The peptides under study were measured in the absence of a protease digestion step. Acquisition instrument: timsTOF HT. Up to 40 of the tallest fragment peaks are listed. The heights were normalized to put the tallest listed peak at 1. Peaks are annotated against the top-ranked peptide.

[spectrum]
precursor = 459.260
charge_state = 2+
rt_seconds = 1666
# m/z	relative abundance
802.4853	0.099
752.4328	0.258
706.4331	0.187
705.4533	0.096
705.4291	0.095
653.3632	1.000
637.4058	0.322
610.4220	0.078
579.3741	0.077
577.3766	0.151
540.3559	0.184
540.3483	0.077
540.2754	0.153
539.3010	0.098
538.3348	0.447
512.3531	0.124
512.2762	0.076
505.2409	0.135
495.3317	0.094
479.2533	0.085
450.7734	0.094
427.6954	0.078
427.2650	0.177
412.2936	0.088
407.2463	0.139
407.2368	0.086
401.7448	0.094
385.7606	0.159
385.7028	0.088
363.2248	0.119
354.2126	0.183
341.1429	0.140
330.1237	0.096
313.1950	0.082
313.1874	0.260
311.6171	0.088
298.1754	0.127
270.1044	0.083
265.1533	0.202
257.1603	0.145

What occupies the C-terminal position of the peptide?
It is phenylalanine (F).

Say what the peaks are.
257.1603 internal GAK
265.1533 y_2
270.1044 b_3
341.1429 b_4
354.2126 internal PGAK
401.7448 y_8 2+
412.2936 internal KALV
538.3348 internal PGAKAL
540.2754 b_6
577.3766 y_5
653.3632 b_7
705.4291 y_7
752.4328 b_8
802.4853 y_8

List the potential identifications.
DPGAKALVF 99%

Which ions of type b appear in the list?
b3, b4, b6, b7 and b8.

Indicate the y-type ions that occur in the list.
y2, y5, y7 and y8.